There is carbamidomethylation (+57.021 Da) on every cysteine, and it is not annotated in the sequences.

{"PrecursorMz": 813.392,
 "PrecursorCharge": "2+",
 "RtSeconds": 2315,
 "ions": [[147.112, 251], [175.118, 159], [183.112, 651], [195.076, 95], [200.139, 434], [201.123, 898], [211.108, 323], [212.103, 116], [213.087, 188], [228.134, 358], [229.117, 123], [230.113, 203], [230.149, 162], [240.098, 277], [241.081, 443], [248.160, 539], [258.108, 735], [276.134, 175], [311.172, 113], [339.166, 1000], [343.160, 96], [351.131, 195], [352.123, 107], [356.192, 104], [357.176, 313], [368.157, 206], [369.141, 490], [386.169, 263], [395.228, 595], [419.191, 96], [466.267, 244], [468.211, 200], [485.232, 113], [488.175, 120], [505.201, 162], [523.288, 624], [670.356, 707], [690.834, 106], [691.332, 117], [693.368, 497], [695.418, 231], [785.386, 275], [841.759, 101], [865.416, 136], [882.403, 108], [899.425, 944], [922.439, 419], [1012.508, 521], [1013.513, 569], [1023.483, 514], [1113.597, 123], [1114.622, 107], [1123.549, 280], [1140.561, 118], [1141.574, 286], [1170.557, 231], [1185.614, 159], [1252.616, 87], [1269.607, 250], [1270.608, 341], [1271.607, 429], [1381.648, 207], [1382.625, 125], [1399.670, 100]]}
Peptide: EVQEQINDFGAFTK - confident
Share of listed intensity explained: 66%
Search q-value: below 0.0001
Protein: Nucleolar protein 56 (NOP56, Q12460)
Residues: 33-46
Protein's organism: Saccharomyces cerevisiae
Residues the ladder does not order: E1-V2
Ions assigned:
  147.112 y1
  200.139 int. VQ-CO
  201.123 a2
  211.108 b2-H2O
  228.134 int. VQ
  229.117 b2
  230.113 int. QE-CO
  230.149 y2-H2O
  240.098 int. QE-H2O
  248.160 y2
  258.108 int. QE
  276.134 int. FGA
  339.166 b3-H2O
  343.160 int. IND
  356.192 int. QIN
  357.176 b3
  368.157 int. QEQ-H2O
  386.169 int. QEQ
  395.228 y3
  466.267 y4
  468.211 b4-H2O
  485.232 int. VQEQ
  523.288 y5
  670.356 y6
  785.386 y7
  882.403 y8-NH3
  899.425 y8
  1012.508 y9
  1013.513 y9 13C
  1123.549 y10-NH3
  1140.561 y10
  1269.607 y11
  1270.608 y11 13C
  1271.607 y11 13C2

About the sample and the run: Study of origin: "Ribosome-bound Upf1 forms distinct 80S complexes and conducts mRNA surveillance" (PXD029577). Sample species: Saccharomyces cerevisiae. Conditions of this sample: method: Orbitrap Fusion Lumos, C-terminal FLAG tag dataset. Digestion enzyme: trypsin.